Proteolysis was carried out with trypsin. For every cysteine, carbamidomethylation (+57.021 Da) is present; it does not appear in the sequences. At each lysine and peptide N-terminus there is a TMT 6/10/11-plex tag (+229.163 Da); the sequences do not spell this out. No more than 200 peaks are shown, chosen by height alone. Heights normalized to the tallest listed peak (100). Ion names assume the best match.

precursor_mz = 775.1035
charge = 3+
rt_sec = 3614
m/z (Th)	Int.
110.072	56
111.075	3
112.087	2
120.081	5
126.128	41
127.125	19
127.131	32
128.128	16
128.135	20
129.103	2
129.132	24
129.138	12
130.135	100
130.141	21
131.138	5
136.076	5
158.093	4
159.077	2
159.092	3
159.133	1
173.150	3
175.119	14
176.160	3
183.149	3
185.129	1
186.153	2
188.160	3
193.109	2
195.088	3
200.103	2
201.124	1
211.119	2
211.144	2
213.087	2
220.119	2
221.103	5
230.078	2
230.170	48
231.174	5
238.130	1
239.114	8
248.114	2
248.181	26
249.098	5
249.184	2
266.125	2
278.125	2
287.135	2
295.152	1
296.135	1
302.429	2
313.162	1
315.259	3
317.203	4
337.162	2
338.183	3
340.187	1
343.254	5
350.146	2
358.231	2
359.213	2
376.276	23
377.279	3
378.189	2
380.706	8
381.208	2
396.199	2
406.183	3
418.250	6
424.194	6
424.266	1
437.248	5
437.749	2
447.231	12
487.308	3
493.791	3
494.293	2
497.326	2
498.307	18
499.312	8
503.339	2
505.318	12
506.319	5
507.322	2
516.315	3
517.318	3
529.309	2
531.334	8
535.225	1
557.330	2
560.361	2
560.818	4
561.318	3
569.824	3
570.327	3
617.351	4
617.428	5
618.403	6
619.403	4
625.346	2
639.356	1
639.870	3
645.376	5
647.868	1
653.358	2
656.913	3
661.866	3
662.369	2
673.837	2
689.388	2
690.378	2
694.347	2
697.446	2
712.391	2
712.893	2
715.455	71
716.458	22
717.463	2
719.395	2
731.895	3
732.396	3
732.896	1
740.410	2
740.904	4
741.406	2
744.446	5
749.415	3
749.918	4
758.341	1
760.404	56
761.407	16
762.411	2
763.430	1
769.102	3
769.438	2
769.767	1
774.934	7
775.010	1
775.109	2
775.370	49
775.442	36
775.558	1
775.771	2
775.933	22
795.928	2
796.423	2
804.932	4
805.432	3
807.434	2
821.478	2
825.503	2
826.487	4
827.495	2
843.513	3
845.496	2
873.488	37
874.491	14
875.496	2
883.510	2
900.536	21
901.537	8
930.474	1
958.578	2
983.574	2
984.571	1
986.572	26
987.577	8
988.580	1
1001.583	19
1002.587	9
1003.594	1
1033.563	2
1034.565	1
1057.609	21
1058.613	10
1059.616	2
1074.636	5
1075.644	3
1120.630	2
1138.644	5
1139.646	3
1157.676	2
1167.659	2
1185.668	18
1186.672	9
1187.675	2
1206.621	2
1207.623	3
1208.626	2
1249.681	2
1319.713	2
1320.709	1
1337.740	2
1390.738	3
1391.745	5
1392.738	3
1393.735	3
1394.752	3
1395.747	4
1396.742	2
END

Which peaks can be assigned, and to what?
376.276 -> y1 +K, 505.318 -> y2 +E, 618.403 -> y3 +L, 715.455 -> y4 +P, 358.231 -> y4 2+, 843.513 -> y5 +Q, 900.536 -> y6 +G, 1001.583 -> y7 +T, 1138.644 -> y8 +H, 569.824 -> y8 2+, 1337.740 -> y10 +AQ, 317.203 -> b1 +S, 418.250 -> b2 +T, 531.334 -> b3 +L, 645.376 -> b4 +N, 760.404 -> b5 +D, 873.488 -> b6 +L, 986.572 -> b7 +L, 1057.609 -> b8 +A, 1185.668 -> b9 +Q, 661.866 -> b10 2+ +H, 712.391 -> b11 2+ +T, 740.904 -> b12 2+ +G, 804.932 -> b13 2+ +Q, 487.308 -> y2-H2O, 697.446 -> y4-H2O, 825.503 -> y5-H2O, 826.487 -> y5-NH3, 883.510 -> y6-NH3, 983.574 -> y7-H2O, 1120.630 -> y8-H2O, 560.818 -> y8-H2O 2+, 1249.681 -> y9-NH3, 625.346 -> y9-NH3 2+, 1167.659 -> b9-H2O, 653.358 -> b10-NH3 2+, 731.895 -> b12-H2O 2+, 795.928 -> b13-H2O 2+, 796.423 -> b13-NH3 2+, 503.339 -> a3, 845.496 -> a6, 958.578 -> a7, 1157.676 -> a9, 769.102 -> prec-H2O 3+, 775.109 -> prec 3+, 159.077 -> TG internal, 183.149 -> PL-CO internal, 185.129 -> LA internal, 200.103 -> AQ internal, 211.119 -> HT-CO internal, 211.144 -> PL internal, 221.103 -> HT-H2O internal, 230.078 -> ND internal, 238.130 -> QH-CO internal, 239.114 -> HT internal, 266.125 -> QH internal, 278.125 -> HTG-H2O internal, 287.135 -> TGQ internal, 296.135 -> HTG internal, 337.162 -> AQH internal, 340.187 -> PLE internal, 424.194 -> QHTG internal, 110.072 -> imm H, 230.170 -> intact tag, 126.128 -> tag reporter, 127.125 -> tag reporter, 127.131 -> tag reporter, 128.128 -> tag reporter, 128.135 -> tag reporter, 129.132 -> tag reporter, 129.138 -> tag reporter, 130.135 -> tag reporter, 130.141 -> tag reporter, 131.138 -> tag reporter, 111.075 -> imm H isotope, 231.174 -> intact tag isotope, 377.279 -> y1 isotope, 506.319 -> y2 isotope, 507.322 -> y2 2nd isotope, 561.318 -> y8-H2O 2+ isotope, 570.327 -> y8 2+ isotope, 619.403 -> y3 isotope, 662.369 -> b10 2+ isotope, 712.893 -> b11 2+ isotope, 716.458 -> y4 isotope, 717.463 -> y4 2nd isotope, 732.396 -> b12-H2O 2+ isotope, 732.896 -> b12-H2O 2+ 2nd isotope, 741.406 -> b12 2+ isotope, 761.407 -> b5 isotope, 762.411 -> b5 2nd isotope, 769.438 -> prec-H2O 3+ isotope, 769.767 -> prec-H2O 3+ 2nd isotope, 805.432 -> b13 2+ isotope, 827.495 -> y5-NH3 isotope, 874.491 -> b6 isotope, 875.496 -> b6 2nd isotope, 901.537 -> y6 isotope, 984.571 -> y7-H2O isotope, 987.577 -> b7 isotope, 988.580 -> b7 2nd isotope, 1002.587 -> y7 isotope, 1003.594 -> y7 2nd isotope, 1058.613 -> b8 isotope, 1059.616 -> b8 2nd isotope, 1139.646 -> y8 isotope, 1186.672 -> b9 isotope, 1187.675 -> b9 2nd isotope

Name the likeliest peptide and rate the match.
STLNDLLAQHTGQPLEK 0.99

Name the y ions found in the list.
y1, y2, y3, y4, y5, y6, y7, y8 and y10.

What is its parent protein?
ATP-dependent Clp protease proteolytic subunit 2 (clpP2, O34125), residues 182 to 198.